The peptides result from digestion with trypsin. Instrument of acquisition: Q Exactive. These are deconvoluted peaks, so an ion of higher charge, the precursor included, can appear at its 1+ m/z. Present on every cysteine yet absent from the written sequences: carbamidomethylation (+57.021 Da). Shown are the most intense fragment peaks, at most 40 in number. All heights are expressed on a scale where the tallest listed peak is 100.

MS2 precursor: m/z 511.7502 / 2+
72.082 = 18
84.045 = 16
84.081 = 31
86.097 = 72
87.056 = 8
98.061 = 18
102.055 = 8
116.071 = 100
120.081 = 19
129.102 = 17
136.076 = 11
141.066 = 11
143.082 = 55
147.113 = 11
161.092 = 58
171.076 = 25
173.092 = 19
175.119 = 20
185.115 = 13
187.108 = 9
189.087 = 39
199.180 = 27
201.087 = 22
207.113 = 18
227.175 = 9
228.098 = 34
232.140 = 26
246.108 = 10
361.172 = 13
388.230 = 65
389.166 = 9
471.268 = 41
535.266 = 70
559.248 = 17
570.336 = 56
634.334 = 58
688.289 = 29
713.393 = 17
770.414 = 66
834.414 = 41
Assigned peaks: y1 +R = 175.119; y2 +G = 232.140; y4 +GV = 388.230; y5 +M(ox) = 535.266; y6 +V = 634.334; y8 +GE(me) = 834.414; b2 +ST = 189.087; b3 +G = 246.108; b4 +E(me) = 389.166; y5-CH4SO = 471.268; y6-CH4SO = 570.336; y7-CH4SO = 713.393; y8-CH4SO = 770.414; b2-H2O = 171.076; b3-H2O = 228.098; a2 = 161.092; a4 = 361.172; imm. V = 72.082
Rank 1: STGE(me)VM(ox)GVGR
Probability correct: 90%
Modified residues: methylation on E4 and oxidation on M6; Formula: C40H71N13O16S; Theoretical neutral mass: 1021.4862 Da; Share of listed intensity explained: 55%; Bond coverage: 7 of 9; Stretches of unproven order: S1-T2, G7-V8